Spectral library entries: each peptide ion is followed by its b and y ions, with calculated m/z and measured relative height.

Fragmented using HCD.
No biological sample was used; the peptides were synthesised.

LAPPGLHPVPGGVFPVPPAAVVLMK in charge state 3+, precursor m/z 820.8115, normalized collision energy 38
- 147.113: 12 (y1)
- 185.128: 9 (b2)
- 278.153: 11 (y2)
- 282.181: 4 (b3)
- 391.237: 9 (y3)
- 414.754: 26 (y8(2+))
- 436.255: 56 (b5)
- 441.763: 2 (b9(2+))
- 463.281: 83 (y9(2+))
- 490.306: 12 (y4)
- 549.340: 5 (b6)
- 589.374: 6 (y5)
- 596.846: 1 (b13(2+))
- 660.411: 9 (y6)
- 686.398: 19 (b7)
- 731.448: 14 (y7)
- 741.431: 2 (y15(2+))
- 783.451: 4 (b8)
- 828.501: 27 (y8)
- 882.520: 13 (b9)
- 925.554: 100 (y9)
- 1024.622: 5 (y10)
- 1093.615: 8 (b12)
- 1121.675: 17 (y11)
- 1192.684: 18 (b13)
- 1268.744: 2 (y12)
- 1339.752: 12 (b14)
- 1535.873: 2 (b16)

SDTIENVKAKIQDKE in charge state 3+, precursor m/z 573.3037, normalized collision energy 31
- 148.060: 13 (y1)
- 203.066: 60 (b2)
- 276.155: 15 (y2)
- 304.114: 30 (b3)
- 316.666: 1 (y5(2+))
- 380.714: 1 (y6(2+))
- 391.182: 8 (y3)
- 416.232: 3 (y7(2+))
- 417.198: 2 (b4)
- 480.280: 6 (y8(2+))
- 519.241: 8 (y4)
- 529.814: 5 (y9(2+))
- 586.835: 26 (y10(2+))
- 632.325: 9 (y5)
- 651.357: 99 (y11(2+))
- 707.899: 59 (y12(2+))
- 721.878: 2 (b13(2+))
- 758.422: 100 (y13(2+))
- 760.420: 4 (y6)
- 785.925: 4 (b14(2+))
- 815.936: 21 (y14(2+))
- 831.457: 10 (y7)
- 959.552: 8 (y8)
- 1058.620: 2 (y9)
- 1086.579: 1 (b10)
- 1172.663: 2 (y10)
- 1301.706: 2 (y11)

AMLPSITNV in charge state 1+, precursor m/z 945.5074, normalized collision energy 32
- 203.085: 35 (b2)
- 232.129: 11 (y2)
- 316.169: 26 (b3)
- 333.177: 17 (y3)
- 413.222: 5 (b4)
- 446.261: 7 (y4)
- 500.254: 14 (b5)
- 630.346: 100 (y6)
- 714.385: 5 (b7)
- 743.430: 21 (y7)
- 828.428: 3 (b8)

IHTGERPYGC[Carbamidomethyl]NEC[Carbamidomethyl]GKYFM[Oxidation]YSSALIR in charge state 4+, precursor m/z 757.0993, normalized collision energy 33
- 175.119: 18 (y1)
- 251.150: 100 (b2)
- 352.198: 11 (b3)
- 401.287: 3 (y3)
- 472.324: 4 (y4)
- 552.281: 5 (y9(2+))
- 559.356: 17 (y5)
- 643.291: 5 (b11(2+))
- 646.388: 25 (y6)
- 694.363: 4 (b6)
- 707.812: 4 (b12(2+))
- 726.371: 8 (y12(2+))
- 806.387: 4 (y13(2+))
- 809.452: 38 (y7)
- 816.338: 6 (b14(2+))
- 892.066: 19 (y22(3+))
- 925.749: 62 (y23(3+))
- 956.487: 14 (y8)
- 1103.555: 17 (y9)
- 1166.513: 5 (y19(2+))
- 1266.619: 10 (y10)

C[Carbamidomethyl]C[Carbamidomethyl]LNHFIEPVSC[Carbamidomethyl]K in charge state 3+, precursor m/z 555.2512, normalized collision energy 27
- 147.113: 36 (y1)
- 295.652: 34 (y5(2+))
- 343.131: 38 (b5(2+))
- 394.175: 19 (y3)
- 416.665: 50 (b6(2+))
- 473.207: 16 (b7(2+))
- 493.244: 10 (y4)
- 537.728: 16 (b8(2+))
- 590.297: 100 (y5)
- 672.342: 19 (y11(2+))
- 685.254: 19 (b5)
- 719.339: 46 (y6)
- 945.407: 11 (b7)

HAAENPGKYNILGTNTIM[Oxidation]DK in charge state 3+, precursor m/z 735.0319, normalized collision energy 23
- 147.113: 9 (y1)
- 209.103: 56 (b2)
- 262.140: 10 (y2)
- 280.140: 8 (b3)
- 310.643: 3 (b6(2+))
- 403.201: 5 (b8(2+))
- 409.175: 32 (y3)
- 409.183: 32 (b4)
- 484.733: 23 (b9(2+))
- 504.755: 3 (y9(2+))
- 522.259: 7 (y4)
- 523.226: 56 (b5)
- 541.754: 32 (b10(2+))
- 561.297: 4 (y10(2+))
- 598.296: 73 (b11(2+))
- 620.279: 3 (b6)
- 623.307: 11 (y5)
- 654.838: 71 (b12(2+))
- 677.300: 24 (b7)
- 683.349: 13 (b13(2+))
- 699.850: 5 (y12(2+))
- 733.873: 3 (b14(2+))
- 737.350: 14 (y6)
- 763.898: 3 (y13(2+))
- 790.894: 4 (b15(2+))
- 805.395: 14 (b8)
- 838.398: 18 (y7)
- 840.935: 24 (y15(2+))
- 841.418: 23 (b16(2+))
- 895.419: 100 (y8)
- 897.956: 17 (y16(2+))
- 897.960: 17 (b17(2+))
- 962.478: 10 (y17(2+))
- 971.478: 7 (b18(2+))
- 997.996: 59 (y18(2+))
- 1008.503: 75 (y9)
- 1028.991: 7 (b19(2+))
- 1033.515: 26 (y19(2+))
- 1082.501: 4 (b10)
- 1121.587: 11 (y10)
- 1235.630: 13 (y11)
- 1398.693: 10 (y12)

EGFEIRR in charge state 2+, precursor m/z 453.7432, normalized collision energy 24
- 175.119: 29 (y1)
- 187.071: 4 (b2)
- 287.177: 3 (y4(2+))
- 331.220: 3 (y2)
- 334.140: 3 (b3)
- 360.711: 9 (y5(2+))
- 389.222: 100 (y6(2+))
- 444.304: 13 (y3)
- 463.182: 6 (b4)
- 573.347: 4 (y4)
- 576.266: 1 (b5)
- 720.415: 1 (y5)
- 732.367: 16 (b6)
- 777.437: 1 (y6)

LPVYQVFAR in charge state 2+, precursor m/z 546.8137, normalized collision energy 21
- 175.119: 2 (y1)
- 211.144: 16 (b2)
- 246.156: 2 (y2)
- 310.213: 12 (b3)
- 392.211: 1 (y6(2+))
- 393.224: 5 (y3)
- 441.745: 5 (y7(2+))
- 473.276: 5 (b4)
- 490.272: 100 (y8(2+))
- 492.293: 7 (y4)
- 601.334: 3 (b5)
- 620.352: 13 (y5)
- 700.403: 2 (b6)
- 783.415: 28 (y6)
- 847.471: 1 (b7)
- 882.483: 25 (y7)
- 918.508: 2 (b8)
- 979.536: 8 (y8)

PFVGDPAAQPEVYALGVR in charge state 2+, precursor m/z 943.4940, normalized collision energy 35
- 175.119: 17 (y1)
- 245.128: 100 (b2)
- 274.187: 3 (y2)
- 331.209: 8 (y3)
- 344.197: 18 (b3)
- 401.218: 9 (b4)
- 444.293: 3 (y4)
- 502.282: 4 (y9(2+))
- 515.330: 8 (y5)
- 516.245: 48 (b5)
- 613.298: 3 (b6)
- 678.393: 9 (y6)
- 684.335: 4 (b7)
- 685.875: 3 (y13(2+))
- 755.372: 5 (b8)
- 777.462: 14 (y7)
- 883.431: 6 (b9)
- 906.504: 4 (y8)
- 1003.557: 84 (y9)
- 1131.616: 20 (y10)
- 1202.653: 17 (y11)
- 1273.690: 10 (y12)
- 1370.743: 93 (y13)
- 1485.770: 6 (y14)
- 1542.791: 15 (y15)
- 1641.859: 7 (y16)

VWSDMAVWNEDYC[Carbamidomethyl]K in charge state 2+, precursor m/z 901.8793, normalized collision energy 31
- 147.113: 8 (y1)
- 286.155: 70 (b2)
- 307.143: 46 (y2)
- 373.187: 5 (b3)
- 470.207: 48 (y3)
- 488.214: 15 (b4)
- 585.234: 41 (y4)
- 619.254: 3 (b5)
- 690.292: 19 (b6)
- 714.276: 25 (y5)
- 789.360: 3 (b7)
- 828.319: 54 (y6)
- 1014.399: 100 (y7)
- 1113.467: 46 (y8)
- 1184.504: 37 (y9)
- 1315.545: 11 (y10)
- 1517.604: 29 (y12)

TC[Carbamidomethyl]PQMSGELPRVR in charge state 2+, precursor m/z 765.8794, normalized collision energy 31
- 175.119: 31 (y1)
- 262.086: 18 (b2)
- 487.197: 8 (b4)
- 635.340: 100 (y11(2+))
- 640.425: 10 (y5)
- 715.356: 15 (y12(2+))
- 913.521: 10 (y8)
- 1044.562: 9 (y9)
- 1269.673: 18 (y11)
- 1356.640: 7 (b12)

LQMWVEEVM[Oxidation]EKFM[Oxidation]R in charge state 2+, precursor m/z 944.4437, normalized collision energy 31
- 175.119: 5 (y1)
- 242.150: 100 (b2)
- 373.190: 37 (b3)
- 469.223: 7 (y3)
- 559.270: 18 (b4)
- 726.360: 18 (y5)
- 758.352: 7 (y11(2+))
- 823.872: 20 (y12(2+))
- 873.396: 8 (y6)
- 972.464: 6 (y7)
- 1230.549: 30 (y9)
- 1329.618: 10 (y10)

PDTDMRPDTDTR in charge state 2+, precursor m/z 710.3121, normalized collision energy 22
- 175.119: 2 (y1)
- 276.167: 100 (y2)
- 429.162: 3 (b4)
- 492.241: 11 (y4)
- 496.235: 25 (y8(2+))
- 604.272: 39 (y10(2+))
- 661.786: 3 (y11(2+))
- 704.321: 4 (y6)
- 716.303: 7 (b6)
- 928.383: 9 (b8)
- 991.463: 3 (y8)
- 1144.458: 80 (b10)
- 1245.505: 3 (b11)